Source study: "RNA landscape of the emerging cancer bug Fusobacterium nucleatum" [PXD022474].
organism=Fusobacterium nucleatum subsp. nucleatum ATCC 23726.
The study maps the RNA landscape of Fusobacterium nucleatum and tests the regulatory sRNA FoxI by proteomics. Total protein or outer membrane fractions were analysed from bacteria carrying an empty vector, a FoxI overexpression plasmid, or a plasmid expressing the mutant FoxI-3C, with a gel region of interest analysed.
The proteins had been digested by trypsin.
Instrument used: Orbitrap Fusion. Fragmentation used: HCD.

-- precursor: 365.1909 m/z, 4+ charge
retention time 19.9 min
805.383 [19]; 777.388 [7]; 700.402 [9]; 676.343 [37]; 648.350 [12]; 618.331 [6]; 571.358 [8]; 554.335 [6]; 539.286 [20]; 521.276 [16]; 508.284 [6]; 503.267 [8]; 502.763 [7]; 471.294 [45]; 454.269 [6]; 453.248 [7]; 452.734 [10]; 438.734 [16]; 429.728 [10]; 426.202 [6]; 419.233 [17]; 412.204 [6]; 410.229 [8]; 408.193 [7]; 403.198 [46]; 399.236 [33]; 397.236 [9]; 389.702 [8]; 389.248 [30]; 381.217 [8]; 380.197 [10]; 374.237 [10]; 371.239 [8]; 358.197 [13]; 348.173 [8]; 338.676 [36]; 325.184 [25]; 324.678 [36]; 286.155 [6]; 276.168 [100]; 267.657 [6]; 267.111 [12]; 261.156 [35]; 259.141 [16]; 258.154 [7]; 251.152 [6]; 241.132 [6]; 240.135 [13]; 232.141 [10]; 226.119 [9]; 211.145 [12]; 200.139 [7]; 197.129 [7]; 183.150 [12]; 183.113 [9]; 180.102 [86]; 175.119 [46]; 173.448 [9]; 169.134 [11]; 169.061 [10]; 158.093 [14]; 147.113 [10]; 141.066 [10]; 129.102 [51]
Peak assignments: y1 +R 175.119, y2 +T 276.168, y3 +I 389.248, b7++ 412.204, y1-NH3 158.093, y2-H2O 258.154, y2-NH3 259.141, y3-H2O 371.239, y5-CH4SO 571.358, y5-NH3 618.331, y6-CH4SO 700.402, b2-H2O 169.061, b4-H2O 426.202, b5-H2O 539.286, b6-H2O 676.343, b6-H2O++ 338.676, b7-H2O 805.383, b7-H2O++ 403.198, b8-H2O++ 452.734
Ranking: {"EGEKIHEVM(ox)ITR": "90%"}
Mods: oxidation on M9
Formula: C61H104N18O21S
Theoretical neutral mass: 1456.7344 Da
Intensity explained: 39%
Bonds covered: 4 of 11
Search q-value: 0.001
From protein: UDP-N-acetylglucosamine 4,6-dehydratase (pseB, D5RFG3)
Protein positions: 260-271
Organism: Fusobacterium nucleatum
Neutral mass: 1456.734 Da